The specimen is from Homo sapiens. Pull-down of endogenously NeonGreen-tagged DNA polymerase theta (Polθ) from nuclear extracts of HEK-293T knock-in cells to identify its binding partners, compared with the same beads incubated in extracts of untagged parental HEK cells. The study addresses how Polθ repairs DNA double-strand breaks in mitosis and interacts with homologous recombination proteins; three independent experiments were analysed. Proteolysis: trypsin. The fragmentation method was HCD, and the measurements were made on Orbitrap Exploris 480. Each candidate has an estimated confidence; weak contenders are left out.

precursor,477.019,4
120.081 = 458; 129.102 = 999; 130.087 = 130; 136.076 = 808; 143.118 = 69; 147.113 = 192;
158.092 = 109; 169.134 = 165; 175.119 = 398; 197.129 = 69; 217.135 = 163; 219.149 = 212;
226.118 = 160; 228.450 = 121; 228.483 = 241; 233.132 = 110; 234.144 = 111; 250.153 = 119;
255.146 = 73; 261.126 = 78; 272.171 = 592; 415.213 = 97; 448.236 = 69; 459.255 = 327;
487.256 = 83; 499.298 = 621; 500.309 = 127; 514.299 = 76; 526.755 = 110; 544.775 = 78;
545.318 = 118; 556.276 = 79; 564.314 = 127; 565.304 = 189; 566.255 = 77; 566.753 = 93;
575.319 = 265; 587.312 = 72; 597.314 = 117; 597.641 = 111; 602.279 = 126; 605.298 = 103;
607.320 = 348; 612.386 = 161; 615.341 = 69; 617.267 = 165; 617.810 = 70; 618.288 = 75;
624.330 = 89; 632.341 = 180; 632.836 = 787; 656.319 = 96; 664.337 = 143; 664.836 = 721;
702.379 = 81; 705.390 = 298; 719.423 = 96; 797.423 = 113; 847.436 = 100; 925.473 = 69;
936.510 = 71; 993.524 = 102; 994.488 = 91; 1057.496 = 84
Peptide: KDVSHSSPVDLKIPQVR - 0.90
PTMs: none
Matched intensity: 13%
From protein: Ligand-dependent corepressor (LCOR, Q96JN0)
Organism: Homo sapiens
Measured neutral mass: 1904.047 Da
Annotation:
m/z 158.092: y1-NH3
m/z 175.119: y1
m/z 226.118: b2-H2O
m/z 250.153: y4++
m/z 499.298: y4
m/z 526.755: b10++
m/z 612.386: y5